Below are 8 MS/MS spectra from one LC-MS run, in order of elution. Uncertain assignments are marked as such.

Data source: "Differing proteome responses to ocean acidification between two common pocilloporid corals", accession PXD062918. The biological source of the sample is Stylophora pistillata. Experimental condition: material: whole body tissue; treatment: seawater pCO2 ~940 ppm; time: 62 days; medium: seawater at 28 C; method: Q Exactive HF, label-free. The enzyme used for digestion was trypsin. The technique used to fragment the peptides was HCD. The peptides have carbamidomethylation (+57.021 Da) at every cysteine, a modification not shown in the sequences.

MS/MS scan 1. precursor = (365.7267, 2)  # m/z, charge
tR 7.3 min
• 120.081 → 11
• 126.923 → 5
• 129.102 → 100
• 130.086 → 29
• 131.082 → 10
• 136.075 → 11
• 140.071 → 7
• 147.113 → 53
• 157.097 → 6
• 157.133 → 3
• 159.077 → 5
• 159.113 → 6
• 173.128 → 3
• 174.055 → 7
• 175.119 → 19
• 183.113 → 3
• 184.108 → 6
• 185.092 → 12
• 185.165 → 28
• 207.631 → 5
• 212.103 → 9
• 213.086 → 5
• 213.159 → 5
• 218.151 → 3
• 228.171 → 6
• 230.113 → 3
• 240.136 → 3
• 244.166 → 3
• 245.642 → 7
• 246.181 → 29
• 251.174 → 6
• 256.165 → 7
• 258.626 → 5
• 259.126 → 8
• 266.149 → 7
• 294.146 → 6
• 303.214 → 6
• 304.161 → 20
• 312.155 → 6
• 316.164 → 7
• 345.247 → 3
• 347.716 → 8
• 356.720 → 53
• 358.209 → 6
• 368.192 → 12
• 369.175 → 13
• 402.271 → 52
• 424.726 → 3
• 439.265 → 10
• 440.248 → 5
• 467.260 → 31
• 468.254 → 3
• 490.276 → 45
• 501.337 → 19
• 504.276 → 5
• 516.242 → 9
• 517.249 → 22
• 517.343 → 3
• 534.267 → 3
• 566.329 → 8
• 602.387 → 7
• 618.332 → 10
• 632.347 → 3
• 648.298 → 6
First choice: QTVGVVK, probability 95%
Ions assigned: 129.102 = y1-H2O+, 147.113 = y1+, 356.720 = p-H2O++, 402.271 = y4+, 467.260 = b5-H2O+, 130.086 = y1-NH3+, 246.181 = y2+, 501.337 = y5+, 369.175 = b4-NH3+, 368.192 = b4-H2O+, 212.103 = b2-H2O+, 566.329 = b6-H2O+, 602.387 = y6+, 256.165 = internal VGV, 312.155 = b3-NH3+, 251.174 = y5++, 228.171 = y2-H2O+, 157.097 = internal VG, 213.086 = b2-NH3+, 230.113 = b2+, 345.247 = y3+

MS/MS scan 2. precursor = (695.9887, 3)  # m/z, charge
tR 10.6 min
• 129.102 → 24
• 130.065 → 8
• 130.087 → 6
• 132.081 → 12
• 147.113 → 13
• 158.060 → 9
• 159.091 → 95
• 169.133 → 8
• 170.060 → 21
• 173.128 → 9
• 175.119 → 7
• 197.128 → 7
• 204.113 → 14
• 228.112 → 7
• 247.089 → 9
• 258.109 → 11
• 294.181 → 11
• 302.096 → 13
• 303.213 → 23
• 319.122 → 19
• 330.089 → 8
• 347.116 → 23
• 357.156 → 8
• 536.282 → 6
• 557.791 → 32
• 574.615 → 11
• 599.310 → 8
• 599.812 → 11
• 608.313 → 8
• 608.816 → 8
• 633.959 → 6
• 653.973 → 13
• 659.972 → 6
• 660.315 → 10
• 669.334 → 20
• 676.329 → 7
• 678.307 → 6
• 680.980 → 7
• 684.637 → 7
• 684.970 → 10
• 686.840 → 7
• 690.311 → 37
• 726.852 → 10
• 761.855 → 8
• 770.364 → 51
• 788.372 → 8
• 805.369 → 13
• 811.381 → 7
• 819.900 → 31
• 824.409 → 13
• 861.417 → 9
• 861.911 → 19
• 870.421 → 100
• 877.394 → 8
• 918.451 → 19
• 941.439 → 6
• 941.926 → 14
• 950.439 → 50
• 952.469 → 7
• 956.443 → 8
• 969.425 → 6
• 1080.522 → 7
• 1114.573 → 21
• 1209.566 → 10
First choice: not identified

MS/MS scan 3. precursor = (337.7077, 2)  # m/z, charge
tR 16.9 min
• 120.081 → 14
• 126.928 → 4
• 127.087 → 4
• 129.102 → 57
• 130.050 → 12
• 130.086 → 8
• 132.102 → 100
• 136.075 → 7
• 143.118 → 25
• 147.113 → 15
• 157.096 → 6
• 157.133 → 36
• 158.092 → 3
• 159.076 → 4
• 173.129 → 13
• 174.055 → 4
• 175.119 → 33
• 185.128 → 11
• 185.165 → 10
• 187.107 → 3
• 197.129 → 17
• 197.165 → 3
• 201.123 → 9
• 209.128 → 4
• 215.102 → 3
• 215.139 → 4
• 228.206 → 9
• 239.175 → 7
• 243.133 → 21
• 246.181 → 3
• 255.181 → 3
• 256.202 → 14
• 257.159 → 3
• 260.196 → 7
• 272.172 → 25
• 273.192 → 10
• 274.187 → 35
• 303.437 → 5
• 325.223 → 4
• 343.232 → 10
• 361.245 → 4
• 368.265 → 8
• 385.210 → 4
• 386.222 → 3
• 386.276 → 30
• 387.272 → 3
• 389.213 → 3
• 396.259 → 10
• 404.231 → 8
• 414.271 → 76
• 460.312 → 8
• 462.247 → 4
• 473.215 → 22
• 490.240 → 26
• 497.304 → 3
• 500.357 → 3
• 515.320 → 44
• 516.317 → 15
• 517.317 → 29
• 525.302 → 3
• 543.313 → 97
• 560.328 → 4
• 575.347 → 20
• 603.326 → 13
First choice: unassigned

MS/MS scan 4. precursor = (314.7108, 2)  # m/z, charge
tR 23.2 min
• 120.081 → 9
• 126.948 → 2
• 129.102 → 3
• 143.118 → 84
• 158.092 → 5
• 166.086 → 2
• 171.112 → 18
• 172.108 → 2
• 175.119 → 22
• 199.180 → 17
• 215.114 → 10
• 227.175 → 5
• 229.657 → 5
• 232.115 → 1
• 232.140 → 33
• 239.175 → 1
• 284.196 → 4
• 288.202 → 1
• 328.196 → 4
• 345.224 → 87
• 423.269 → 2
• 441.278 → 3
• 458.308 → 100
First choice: not identified

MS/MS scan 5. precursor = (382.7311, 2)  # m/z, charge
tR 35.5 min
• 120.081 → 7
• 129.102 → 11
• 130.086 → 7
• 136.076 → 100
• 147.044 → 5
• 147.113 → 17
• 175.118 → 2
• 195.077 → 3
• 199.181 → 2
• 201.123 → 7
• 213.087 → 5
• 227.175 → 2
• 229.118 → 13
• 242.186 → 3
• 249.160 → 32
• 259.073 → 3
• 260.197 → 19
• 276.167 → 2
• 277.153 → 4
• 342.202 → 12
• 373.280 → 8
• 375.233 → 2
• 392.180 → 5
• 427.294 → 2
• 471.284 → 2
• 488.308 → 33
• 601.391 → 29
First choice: no peptide assigned

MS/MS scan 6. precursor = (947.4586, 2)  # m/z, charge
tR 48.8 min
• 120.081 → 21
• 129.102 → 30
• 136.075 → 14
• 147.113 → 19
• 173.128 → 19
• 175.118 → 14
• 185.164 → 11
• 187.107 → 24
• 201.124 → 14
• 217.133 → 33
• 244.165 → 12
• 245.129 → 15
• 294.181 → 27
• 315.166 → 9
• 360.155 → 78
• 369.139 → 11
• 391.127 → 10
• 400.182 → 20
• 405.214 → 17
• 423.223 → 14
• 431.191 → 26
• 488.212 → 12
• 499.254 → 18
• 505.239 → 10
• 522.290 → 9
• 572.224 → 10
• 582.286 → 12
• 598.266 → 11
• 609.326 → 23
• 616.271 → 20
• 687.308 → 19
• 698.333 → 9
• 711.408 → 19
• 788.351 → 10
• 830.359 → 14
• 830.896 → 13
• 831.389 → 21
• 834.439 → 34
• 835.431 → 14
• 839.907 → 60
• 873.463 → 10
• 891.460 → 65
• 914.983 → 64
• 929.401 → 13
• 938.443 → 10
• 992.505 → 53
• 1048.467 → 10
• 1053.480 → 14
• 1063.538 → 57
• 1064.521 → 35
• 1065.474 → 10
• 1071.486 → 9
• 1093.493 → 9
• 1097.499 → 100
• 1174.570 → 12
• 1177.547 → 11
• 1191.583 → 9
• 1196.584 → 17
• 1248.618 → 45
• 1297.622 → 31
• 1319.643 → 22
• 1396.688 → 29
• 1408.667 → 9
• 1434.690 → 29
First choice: none found

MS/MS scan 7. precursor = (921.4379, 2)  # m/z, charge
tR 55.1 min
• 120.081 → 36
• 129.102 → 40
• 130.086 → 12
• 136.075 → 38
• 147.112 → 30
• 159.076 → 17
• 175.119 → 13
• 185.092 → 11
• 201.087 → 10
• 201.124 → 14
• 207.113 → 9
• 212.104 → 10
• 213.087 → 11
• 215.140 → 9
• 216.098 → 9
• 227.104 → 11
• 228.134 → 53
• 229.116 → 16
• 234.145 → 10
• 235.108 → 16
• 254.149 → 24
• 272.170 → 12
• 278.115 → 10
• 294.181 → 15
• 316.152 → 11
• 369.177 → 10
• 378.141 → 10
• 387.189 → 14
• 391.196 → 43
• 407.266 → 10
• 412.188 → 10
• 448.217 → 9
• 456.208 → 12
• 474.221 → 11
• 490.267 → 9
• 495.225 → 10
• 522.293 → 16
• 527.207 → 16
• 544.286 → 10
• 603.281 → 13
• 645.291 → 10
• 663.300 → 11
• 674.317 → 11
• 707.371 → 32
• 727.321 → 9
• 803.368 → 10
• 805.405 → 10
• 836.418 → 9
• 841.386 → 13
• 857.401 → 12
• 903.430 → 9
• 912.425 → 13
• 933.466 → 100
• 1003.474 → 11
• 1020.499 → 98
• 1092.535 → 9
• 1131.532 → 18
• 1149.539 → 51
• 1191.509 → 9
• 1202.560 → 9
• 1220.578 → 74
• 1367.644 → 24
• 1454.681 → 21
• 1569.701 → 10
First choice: unidentified

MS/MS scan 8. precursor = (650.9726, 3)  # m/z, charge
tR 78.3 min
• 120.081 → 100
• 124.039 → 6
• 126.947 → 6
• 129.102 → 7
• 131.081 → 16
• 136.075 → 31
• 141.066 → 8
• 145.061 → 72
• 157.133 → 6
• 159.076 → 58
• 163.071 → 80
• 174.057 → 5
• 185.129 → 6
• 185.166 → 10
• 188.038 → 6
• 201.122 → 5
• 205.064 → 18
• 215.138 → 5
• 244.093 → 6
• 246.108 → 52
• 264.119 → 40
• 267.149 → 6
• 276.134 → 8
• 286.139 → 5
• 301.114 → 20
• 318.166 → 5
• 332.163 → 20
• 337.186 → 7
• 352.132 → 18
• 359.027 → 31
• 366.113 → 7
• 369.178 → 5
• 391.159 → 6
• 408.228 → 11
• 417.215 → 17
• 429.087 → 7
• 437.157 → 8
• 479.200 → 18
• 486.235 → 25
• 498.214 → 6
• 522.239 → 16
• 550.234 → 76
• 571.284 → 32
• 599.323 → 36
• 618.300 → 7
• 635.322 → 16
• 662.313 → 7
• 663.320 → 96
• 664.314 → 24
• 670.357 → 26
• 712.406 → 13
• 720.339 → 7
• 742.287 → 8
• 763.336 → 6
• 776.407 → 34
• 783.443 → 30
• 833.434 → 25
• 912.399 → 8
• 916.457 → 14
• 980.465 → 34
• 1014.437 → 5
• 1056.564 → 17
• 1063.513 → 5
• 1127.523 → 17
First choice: no reliable match